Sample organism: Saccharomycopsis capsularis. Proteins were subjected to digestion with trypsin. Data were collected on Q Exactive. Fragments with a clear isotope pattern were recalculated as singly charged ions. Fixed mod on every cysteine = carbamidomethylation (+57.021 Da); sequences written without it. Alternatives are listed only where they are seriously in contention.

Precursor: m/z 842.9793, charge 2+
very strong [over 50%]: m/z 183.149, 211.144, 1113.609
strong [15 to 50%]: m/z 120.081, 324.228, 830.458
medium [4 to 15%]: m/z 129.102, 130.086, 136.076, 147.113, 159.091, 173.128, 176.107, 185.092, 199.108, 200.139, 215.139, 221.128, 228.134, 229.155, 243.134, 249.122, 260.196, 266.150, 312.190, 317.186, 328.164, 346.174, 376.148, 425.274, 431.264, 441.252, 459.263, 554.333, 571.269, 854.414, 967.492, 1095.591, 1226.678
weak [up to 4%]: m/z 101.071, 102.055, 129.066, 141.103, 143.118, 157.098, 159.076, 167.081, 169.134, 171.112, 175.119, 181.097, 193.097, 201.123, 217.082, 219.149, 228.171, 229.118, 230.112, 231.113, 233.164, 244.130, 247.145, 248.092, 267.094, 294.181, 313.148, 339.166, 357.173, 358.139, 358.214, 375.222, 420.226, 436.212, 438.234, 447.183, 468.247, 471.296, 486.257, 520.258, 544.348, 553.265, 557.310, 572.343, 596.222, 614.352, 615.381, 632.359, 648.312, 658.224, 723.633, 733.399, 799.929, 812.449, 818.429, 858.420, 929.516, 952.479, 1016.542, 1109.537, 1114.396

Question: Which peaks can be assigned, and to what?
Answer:
m/z 147.113: y1 +K
m/z 260.196: y2 +L
m/z 375.222: y3 +D
m/z 632.359: y6 +GTV
m/z 733.399: y7 +T
m/z 830.458: y8 +P
m/z 929.516: y9 +V
m/z 1113.609: y11 +PS
m/z 557.310: y11^2+
m/z 249.122: b2 +FT
m/z 346.174: b3 +P
m/z 459.263: b4 +L
m/z 572.343: b5 +L
m/z 129.102: y1-H2O
m/z 130.086: y1-NH3
m/z 614.352: y6-H2O
m/z 812.449: y8-H2O
m/z 1095.591: y11-H2O
m/z 231.113: b2-H2O
m/z 328.164: b3-H2O
m/z 441.252: b4-H2O
m/z 554.333: b5-H2O
m/z 221.128: a2
m/z 431.264: a4
m/z 544.348: a5
m/z 294.181: int TPL-H2O
m/z 312.190: int TPL
m/z 324.228: int PLL
m/z 357.173: int PTGT
m/z 425.274: int TPLL
m/z 571.269: int PTGTVD
m/z 120.081: immonium F

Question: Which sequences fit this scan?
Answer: FTPLLPSVPTGTVDLK - 0.99

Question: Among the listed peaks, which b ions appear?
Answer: b2, b3, b4 and b5.

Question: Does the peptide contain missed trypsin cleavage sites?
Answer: There are none.

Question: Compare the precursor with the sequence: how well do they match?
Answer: Calculation gives m/z 842.9796, hence an error of -0.4 ppm.